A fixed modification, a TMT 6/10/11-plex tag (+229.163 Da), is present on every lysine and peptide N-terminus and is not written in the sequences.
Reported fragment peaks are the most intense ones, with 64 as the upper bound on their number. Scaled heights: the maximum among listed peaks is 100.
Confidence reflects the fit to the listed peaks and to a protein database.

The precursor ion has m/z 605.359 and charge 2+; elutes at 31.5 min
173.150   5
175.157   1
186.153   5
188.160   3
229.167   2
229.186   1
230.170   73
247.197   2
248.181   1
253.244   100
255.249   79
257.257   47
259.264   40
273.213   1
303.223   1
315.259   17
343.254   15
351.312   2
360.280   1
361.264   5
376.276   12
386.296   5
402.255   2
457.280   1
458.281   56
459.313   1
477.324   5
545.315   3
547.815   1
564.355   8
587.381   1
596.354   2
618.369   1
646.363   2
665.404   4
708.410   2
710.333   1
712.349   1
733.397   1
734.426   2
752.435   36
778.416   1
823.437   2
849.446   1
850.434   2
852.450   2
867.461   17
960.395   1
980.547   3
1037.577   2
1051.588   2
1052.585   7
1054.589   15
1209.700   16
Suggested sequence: IN(+0.98)STSTK
Match confidence: high, 99%
Elemental formula: C46[13C]8H94N10[15N]2O18
Calculated mass: 1208.7018 Da
Share of listed intensity explained: 42%
Backbone bonds with an ion: 6 of 6
Observed mass: 1208.703 Da
Stretches of unproven order: none
Marked peaks:
- y1, 376.276
- y2, 477.324
- y3, 564.355
- y4, 665.404
- y5, 752.435
- y6, 867.461
- b1, 343.254
- b2, 458.281
- b3, 545.315
- b4, 646.363
- b5, 733.397
- y2-H2O, 459.313
- y5-H2O, 734.426
- y6-H2O, 849.446
- y6-NH3, 850.434
- a1, 315.259
- a4, 618.369
- parent-H2O 2+, 596.354
- whole tag, 230.170

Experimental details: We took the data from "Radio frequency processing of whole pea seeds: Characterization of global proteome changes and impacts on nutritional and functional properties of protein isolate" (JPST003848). The sample was obtained from Lathyrus oleraceus subsp. oleraceus. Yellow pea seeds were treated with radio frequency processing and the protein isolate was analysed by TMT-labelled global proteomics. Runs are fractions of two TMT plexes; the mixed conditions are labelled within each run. The sample: material: seed protein isolate. Proteins were cut into peptides with trypsin. For these measurements the instrument was Q Exactive.